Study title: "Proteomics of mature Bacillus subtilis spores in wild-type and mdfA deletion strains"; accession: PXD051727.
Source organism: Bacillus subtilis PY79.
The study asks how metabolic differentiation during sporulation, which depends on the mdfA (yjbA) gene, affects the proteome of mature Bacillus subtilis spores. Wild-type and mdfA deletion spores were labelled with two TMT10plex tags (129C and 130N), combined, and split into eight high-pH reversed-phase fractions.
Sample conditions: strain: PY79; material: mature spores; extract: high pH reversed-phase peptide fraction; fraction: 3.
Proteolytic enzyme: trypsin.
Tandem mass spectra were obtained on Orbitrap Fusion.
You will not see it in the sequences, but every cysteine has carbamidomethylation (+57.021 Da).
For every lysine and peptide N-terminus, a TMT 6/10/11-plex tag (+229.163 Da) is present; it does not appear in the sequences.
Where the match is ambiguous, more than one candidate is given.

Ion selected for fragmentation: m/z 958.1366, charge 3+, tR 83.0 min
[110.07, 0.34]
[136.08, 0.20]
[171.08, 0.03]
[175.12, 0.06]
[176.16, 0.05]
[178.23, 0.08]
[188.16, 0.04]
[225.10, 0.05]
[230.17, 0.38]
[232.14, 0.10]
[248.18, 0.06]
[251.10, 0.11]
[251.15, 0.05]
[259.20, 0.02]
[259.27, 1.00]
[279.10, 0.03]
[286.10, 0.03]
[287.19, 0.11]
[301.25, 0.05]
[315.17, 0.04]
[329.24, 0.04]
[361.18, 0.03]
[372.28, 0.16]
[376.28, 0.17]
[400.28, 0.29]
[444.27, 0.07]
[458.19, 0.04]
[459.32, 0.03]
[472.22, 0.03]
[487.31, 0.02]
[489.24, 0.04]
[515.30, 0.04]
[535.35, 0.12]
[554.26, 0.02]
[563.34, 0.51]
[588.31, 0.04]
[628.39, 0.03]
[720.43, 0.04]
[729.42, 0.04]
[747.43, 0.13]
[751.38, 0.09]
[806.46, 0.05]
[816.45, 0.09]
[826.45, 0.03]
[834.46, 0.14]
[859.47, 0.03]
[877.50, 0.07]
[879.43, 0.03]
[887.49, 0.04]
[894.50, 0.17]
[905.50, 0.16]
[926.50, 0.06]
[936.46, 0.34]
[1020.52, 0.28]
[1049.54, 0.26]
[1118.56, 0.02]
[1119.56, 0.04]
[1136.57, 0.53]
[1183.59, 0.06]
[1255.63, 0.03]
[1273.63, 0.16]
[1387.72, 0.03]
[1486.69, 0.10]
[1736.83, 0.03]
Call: GIYPSSAN(+0.98)YSTDLHSLGQYVQEGR, probability 99%
Molecular formula: C123[13C]4H191N32[15N]O43
Backbone bonds with an ion: 20 of 23
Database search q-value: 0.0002
From protein: Glucose-6-phosphate isomerase (pgi, P80860)
Residues: 298-321
Peak assignments:
- 110.07: imm(H)
- 136.08: imm(Y)
- 175.12: y1
- 225.10: internal HS
- 230.17: whole tag
- 232.14: y2
- 251.10: internal YS
- 251.15: internal LH
- 259.20: a1
- 279.10: internal N(+0.98)Y
- 287.19: b1
- 361.18: y3
- 372.28: a2
- 400.28: b2
- 458.19: internal PSSAN(+0.98)
- 472.22: y4-NH3
- 489.24: y4
- 535.35: a3
- 563.34: b3
- 588.31: y5
- 729.42: b5-H2O
- 747.43: b5
- 751.38: y6
- 806.46: a6
- 816.45: b6-H2O
- 834.46: b6
- 877.50: a7
- 879.43: y7
- 887.49: b7-H2O
- 905.50: b7
- 936.46: y8
- 1020.52: b8
- 1049.54: y9
- 1118.56: y10-H2O
- 1119.56: y10-NH3
- 1136.57: y10
- 1183.59: b9
- 1255.63: y11-H2O
- 1273.63: y11
- 1486.69: b12
- 1736.83: b14